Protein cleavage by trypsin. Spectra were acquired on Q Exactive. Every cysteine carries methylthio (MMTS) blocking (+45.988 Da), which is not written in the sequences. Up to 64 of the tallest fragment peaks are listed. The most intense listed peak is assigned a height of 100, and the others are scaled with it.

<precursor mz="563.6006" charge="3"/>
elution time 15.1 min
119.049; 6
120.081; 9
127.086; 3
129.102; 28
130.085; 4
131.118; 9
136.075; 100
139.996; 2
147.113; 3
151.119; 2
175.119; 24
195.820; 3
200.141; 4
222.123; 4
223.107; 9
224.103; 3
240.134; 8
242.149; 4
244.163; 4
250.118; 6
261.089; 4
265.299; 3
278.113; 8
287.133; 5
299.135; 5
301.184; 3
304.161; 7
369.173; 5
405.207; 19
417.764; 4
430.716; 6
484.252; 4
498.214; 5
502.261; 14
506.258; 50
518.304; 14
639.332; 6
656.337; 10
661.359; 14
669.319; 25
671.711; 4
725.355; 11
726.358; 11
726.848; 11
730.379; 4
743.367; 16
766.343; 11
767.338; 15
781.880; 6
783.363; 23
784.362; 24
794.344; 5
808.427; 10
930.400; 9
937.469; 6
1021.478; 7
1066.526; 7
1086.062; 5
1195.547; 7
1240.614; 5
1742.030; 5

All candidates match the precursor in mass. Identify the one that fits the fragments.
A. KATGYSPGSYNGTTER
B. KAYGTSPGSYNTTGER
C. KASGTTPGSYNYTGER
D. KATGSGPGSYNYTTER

Which one? D, KATGSGPGSYNYTTER. Matched b and y fragment ions: 6 for A, 3 for B, 3 for C and 11 for D.

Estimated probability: 99%
Peak labels: 136.075 is immonium Y, 175.119 is y1, 200.141 is b2, 250.118 is int. YN-CO, 278.113 is int. YN, 287.133 is y2-NH3, 299.135 is int. GSGP, 301.184 is b3, 304.161 is y2, 405.207 is y3, 484.252 is b6-H2O, 502.261 is b6, 506.258 is y4, 656.337 is b8, 669.319 is y5, 725.355 is b9-H2O, 743.367 is b9, 766.343 is y6-NH3, 783.363 is y6